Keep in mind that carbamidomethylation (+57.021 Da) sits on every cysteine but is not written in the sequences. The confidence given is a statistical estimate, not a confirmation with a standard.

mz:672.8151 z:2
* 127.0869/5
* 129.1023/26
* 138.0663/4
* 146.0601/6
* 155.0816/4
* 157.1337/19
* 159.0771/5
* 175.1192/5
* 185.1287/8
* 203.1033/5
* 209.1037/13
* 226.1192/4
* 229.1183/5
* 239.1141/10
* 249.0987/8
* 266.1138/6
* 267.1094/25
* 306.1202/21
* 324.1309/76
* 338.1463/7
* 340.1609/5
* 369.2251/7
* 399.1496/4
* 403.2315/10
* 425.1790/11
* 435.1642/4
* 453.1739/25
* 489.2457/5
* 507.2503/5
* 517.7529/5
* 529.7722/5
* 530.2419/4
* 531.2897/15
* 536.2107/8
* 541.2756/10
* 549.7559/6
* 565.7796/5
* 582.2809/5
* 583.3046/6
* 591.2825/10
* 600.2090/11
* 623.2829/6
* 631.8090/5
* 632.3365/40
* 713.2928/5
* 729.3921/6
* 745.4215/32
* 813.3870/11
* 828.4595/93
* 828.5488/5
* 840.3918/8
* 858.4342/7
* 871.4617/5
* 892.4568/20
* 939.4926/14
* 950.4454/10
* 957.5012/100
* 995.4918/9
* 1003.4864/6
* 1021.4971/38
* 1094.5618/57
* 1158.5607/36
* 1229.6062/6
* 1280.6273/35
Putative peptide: DAHEM(ox)ITQREV 99%
Mods: oxidation on M5
Monoisotopic mass: 1343.6140 Da
Bond coverage: 9 of 10
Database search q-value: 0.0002
Interpreted peaks: {"159.0771": "a2", "229.1183": "y2-H2O", "306.1202": "b3-H2O", "324.1309": "b3", "338.1463": "internal-AHE", "403.2315": "y3", "425.1790": "a4", "435.1642": "b4-H2O", "453.1739": "b4", "531.2897": "y4", "536.2107": "b5-CH4SO", "549.7559": "b9^2+", "600.2090": "b5", "632.3365": "y5", "713.2928": "b6", "745.4215": "y6", "828.4595": "y7-CH4SO", "892.4568": "y7", "957.5012": "y8-CH4SO", "1003.4864": "y8-H2O", "1021.4971": "y8", "1094.5618": "y9-CH4SO", "1158.5607": "y9", "1229.6062": "y10"}

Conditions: Sample species: Caenorhabditis elegans. Meiotic nuclei isolated from young adults; anti-HA immunoprecipitation of SYP-4::HA, SDS-PAGE, in-gel trypsin or chymotrypsin digestion; nanoLC C18 (HSS T3) coupled to Orbitrap Fusion Lumos, positive mode, data-dependent MS/MS; Mascot search with phospho (STY). The proteins had been digested by chymotrypsin.